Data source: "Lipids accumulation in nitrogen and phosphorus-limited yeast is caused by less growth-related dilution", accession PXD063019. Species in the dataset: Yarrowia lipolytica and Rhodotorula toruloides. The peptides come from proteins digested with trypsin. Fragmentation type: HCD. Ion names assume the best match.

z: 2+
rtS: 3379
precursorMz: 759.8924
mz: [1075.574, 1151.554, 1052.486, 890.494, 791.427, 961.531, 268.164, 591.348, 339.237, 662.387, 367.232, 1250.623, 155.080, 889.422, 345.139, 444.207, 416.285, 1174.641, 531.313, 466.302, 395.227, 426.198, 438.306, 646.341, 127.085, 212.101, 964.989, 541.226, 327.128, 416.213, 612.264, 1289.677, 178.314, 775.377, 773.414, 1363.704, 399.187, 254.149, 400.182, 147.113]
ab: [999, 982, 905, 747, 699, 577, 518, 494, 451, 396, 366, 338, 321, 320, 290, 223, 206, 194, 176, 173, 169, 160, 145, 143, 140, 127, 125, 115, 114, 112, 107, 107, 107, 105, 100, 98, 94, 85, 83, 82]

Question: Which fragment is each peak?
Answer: 147.113: y1 +K, 395.227: y3 +TF, 591.348: y5 +PV, 662.387: y6 +A, 791.427: y7 +E, 890.494: y8 +V, 961.531: y9 +A, 1075.574: y10 +N, 1174.641: y11 +V, 1289.677: y12 +D, 345.139: b4, 444.207: b5 +V, 773.414: y7-H2O, 212.101: b3-H2O, 327.128: b4-H2O, 426.198: b5-H2O, 541.226: b6-NH3, 612.264: b7-NH3, 416.213: a5, 268.164: internal APV, 400.182: internal ADVN

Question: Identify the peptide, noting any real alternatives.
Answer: GTADVNAVEAPVTFK 0.99

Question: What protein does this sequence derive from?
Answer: MFS monosaccharide transporter (Rt10032_c04g2087, A0A511KCG3, Rhodotorula toruloides), residues 7 to 21; number of other genes with the same peptide: 1.

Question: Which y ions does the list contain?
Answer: y1, y3, y5, y6, y7, y8, y9, y10, y11 and y12.

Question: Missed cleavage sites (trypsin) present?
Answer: None.

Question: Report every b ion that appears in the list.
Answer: b4 and b5.